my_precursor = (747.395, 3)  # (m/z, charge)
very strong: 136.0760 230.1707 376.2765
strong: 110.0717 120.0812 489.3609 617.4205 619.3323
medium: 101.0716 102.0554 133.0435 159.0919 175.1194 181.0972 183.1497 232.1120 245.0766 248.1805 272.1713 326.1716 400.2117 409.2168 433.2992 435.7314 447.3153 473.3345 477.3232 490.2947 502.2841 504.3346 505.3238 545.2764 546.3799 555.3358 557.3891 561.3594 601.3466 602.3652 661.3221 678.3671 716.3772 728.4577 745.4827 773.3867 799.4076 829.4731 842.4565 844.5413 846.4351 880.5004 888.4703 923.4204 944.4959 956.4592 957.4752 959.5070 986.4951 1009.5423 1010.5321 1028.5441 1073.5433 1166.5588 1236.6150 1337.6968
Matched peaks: 101.0716 is immonium Q, 102.0554 is immonium E, 133.0435 is immonium C(cam), 136.0760 is immonium Y, 230.1707 is tag ion, 326.1716 is int. PID, 376.2765 is y1, 489.3609 is y2, 490.2947 is b2, 555.3358 is b3-CH4SO, 617.4205 is y3, 619.3323 is b3, 716.3772 is b4, 728.4577 is y4-NH3, 745.4827 is y4, 829.4731 is b5, 844.5413 is y5, 880.5004 is b6-CH4SO, 944.4959 is b6, 1009.5423 is b7-CH4SO, 1073.5433 is b7, 1236.6150 is b8
Proposed peptides:
1. [+229.1629]-M[+15.9949]IEPIDEYC[+57.0215]VQQLK[+229.1629] [99%]
Monoisotopic mass: 2239.1634 Da; Intensity explained: 58%; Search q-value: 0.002; Protein's organism: Homo sapiens; Peptide ends: one end was not made by the enzyme; Order not fixed by the main ion series: M1-I2

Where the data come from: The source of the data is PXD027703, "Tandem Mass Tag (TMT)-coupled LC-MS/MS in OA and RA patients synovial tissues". Species of origin: Homo sapiens. Sample details: run type: fraction series; material: synovial tissue; mixed groups: rheumatoid arthritis pools and osteoarthritis pools; extract: high pH reversed-phase peptide fraction. Protein digestion was performed with trypsin. Note that the data were acquired on Q Exactive with HCD fragmentation.